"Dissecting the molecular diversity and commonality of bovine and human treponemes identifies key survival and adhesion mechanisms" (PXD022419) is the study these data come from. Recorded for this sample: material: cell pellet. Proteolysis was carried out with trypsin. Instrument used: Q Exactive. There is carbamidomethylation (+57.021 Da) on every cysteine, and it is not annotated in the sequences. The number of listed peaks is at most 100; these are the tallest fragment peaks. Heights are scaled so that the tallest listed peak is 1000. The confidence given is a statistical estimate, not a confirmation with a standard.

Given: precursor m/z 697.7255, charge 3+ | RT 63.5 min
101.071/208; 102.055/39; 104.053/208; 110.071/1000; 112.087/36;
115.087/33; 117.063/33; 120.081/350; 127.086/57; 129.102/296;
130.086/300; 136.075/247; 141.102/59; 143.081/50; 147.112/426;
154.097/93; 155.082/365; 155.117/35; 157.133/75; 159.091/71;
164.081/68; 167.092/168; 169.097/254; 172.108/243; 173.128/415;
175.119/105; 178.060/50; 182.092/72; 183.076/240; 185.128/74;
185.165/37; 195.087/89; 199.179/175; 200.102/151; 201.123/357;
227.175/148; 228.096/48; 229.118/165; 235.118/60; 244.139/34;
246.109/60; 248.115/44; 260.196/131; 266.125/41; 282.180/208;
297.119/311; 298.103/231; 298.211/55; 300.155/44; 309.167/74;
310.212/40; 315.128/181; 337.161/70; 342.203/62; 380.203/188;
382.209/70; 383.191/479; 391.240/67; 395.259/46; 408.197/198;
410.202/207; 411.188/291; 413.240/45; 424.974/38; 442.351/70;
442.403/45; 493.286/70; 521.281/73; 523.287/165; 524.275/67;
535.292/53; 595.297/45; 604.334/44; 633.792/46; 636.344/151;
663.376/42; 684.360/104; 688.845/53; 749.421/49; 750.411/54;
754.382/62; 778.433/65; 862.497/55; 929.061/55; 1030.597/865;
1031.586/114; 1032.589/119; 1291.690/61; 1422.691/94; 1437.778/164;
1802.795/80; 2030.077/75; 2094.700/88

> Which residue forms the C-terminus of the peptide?
K (lysine).

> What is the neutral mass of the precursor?
Subtract 1.00728 from the m/z and multiply the result by 3: 2090.155 Da.

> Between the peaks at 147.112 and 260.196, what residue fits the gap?
The step is 113.084; leucine or isoleucine (L/I) has residue mass 113.084 and matches it.

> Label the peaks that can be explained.
147.11 [y1]; 260.20 [y2]; 391.24 [y3]; 535.29 [y5]; 636.34 [y6]; 749.42 [y7]; 862.50 [y8]; 1030.60 [y10]; 1437.78 [y15]; 200.10 [b2]; 315.13 [b3]; 129.10 [y1-H2O]; 130.09 [y1-NH3]; 604.33 [y12-NH3²⁺]; 182.09 [b2-H2O]; 183.08 [b2-NH3]; 297.12 [b3-H2O]; 298.10 [b3-NH3]; 410.20 [b4-H2O]; 411.19 [b4-NH3]; 523.29 [b5-H2O]; 524.28 [b5-NH3]; 778.43 [b8-H2O]; 663.38 [b14-NH3²⁺]; 101.07 [a1]; 172.11 [a2]; 115.09 [int(AA-CO)]; 141.10 [int(PA-CO)]; 143.08 [int(AA)]; 157.13 [int(IA-CO)]; 167.09 [int(GH-CO)]; 169.10 [int(PA)]; 185.13 [int(IA)]; 195.09 [int(GH)]; 199.18 [int(IL-CO)]; 201.12 [int(DI-CO)]; 227.18 [int(IL)]; 228.10 [int(TGS-H2O)]; 229.12 [int(DI)]; 235.12 [int(HP)]; 246.11 [int(TGS)]; 266.13 [int(AGH)]; 282.18 [int(PAL)]; 298.21 [int(LIA)]; 300.16 [int(ADI)]; 337.16 [int(AAGH)]; 342.20 [int(DIL)]; 413.24 [int(ADIL)]; 104.05 [imm M]; 110.07 [imm H]

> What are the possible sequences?
QADILIAAAGHPALITGSMIK (99%)

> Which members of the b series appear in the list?
b2 and b3.